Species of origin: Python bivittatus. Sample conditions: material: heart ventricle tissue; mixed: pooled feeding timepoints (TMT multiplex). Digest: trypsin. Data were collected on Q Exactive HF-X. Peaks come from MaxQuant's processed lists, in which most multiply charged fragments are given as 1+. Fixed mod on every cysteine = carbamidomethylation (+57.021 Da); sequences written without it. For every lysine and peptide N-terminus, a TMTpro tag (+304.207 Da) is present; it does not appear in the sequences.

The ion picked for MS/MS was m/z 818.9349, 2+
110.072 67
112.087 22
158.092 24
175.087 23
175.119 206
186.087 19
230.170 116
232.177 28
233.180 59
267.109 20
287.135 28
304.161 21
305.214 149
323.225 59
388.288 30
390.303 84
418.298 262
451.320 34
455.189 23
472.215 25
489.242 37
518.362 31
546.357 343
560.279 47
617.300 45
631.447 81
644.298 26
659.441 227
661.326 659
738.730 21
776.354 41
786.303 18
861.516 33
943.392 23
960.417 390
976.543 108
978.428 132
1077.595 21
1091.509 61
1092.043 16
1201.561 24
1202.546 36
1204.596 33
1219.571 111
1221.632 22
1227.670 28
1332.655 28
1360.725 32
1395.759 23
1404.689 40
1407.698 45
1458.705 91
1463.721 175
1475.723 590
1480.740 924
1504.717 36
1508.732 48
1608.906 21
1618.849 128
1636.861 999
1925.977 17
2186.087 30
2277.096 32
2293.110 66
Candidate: LQLW(+15.99)DTAGQER
Assignment confidence: 20%
Not ruled out: LQIW(+15.99)DTAGQER (confidence 20%); IQLW(+15.99)DTAGQER (confidence 20%); IQIW(+15.99)DTAGQER (confidence 20%)
Leucine and isoleucine cannot be told apart here.
Fragment matches for the first candidate: precursor+ = 1636.861; y6+ = 661.326; y8-H2O+ = 960.417; b2+ = 546.357; b1+ = 418.298; b3+ = 659.441; y1+ = 175.119; whole tag = 305.214; y8+ = 978.428; y10+ = 1219.571; b5+ = 976.543; a1+ = 390.303; a3+ = 631.447; y9+ = 1091.509; y5+ = 560.279; y7+ = 776.354; y4+ = 489.242; y10-NH3+ = 1202.546; b4+ = 861.516; a2+ = 518.362; y2-NH3+ = 287.135; y6-NH3+ = 644.298; y4-NH3+ = 472.215; y10-H2O+ = 1201.561; y1-NH3+ = 158.092; R-NH3 immonium = 112.087; b6+ = 1077.595; y2+ = 304.161; GQ internal = 186.087